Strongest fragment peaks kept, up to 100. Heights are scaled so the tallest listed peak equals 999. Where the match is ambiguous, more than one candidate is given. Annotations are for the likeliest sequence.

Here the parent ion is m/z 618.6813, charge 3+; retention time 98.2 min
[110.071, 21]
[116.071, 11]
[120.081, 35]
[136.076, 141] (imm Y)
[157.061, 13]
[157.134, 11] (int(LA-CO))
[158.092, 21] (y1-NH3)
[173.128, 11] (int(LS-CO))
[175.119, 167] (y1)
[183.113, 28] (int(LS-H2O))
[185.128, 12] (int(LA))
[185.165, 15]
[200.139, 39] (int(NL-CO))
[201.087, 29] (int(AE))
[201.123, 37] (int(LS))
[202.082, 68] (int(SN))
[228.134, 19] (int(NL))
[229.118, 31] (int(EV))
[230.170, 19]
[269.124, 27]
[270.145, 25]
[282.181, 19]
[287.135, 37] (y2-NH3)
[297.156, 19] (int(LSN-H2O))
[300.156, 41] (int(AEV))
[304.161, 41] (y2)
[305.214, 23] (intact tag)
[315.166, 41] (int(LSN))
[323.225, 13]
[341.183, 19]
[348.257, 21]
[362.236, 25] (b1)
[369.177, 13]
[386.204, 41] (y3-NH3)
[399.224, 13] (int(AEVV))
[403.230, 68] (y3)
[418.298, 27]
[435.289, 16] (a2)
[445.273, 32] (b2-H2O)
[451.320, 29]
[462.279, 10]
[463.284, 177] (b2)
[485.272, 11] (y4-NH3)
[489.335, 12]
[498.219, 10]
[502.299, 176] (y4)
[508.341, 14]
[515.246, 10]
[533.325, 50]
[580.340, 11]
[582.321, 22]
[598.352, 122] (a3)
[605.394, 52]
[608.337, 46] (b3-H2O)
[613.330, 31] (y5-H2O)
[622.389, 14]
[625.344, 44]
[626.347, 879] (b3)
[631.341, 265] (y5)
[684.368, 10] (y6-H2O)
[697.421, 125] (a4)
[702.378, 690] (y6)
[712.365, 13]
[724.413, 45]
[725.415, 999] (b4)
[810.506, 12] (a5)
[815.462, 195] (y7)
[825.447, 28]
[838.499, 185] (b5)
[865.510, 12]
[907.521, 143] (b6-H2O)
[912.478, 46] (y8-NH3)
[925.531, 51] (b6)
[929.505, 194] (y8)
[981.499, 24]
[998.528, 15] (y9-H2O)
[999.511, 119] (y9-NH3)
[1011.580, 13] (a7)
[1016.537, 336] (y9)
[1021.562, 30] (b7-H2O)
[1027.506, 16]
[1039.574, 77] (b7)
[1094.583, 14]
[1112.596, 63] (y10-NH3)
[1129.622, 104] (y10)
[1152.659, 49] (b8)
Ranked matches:
- [TMTpro]-GTYVLSNLAEVVER | firm, 99%
Mods: a TMTpro tag on the N-terminus
Precursor mass error: +0.1 ppm
Cleavages seen: 13 of 13
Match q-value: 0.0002
Taxon: Rattus norvegicus
Residues the ladder does not order: none

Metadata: Sample: Rattus norvegicus. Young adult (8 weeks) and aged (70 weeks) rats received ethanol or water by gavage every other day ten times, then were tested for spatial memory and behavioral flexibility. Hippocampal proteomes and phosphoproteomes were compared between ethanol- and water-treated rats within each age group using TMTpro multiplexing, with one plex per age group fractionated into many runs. Experimental condition: material: hippocampus; time: young adult (8 weeks old at start); tmt mix: ethanol gavage and water gavage rats; fraction: 3. The proteins underwent trypsin digestion. Data were collected on Q Exactive HF.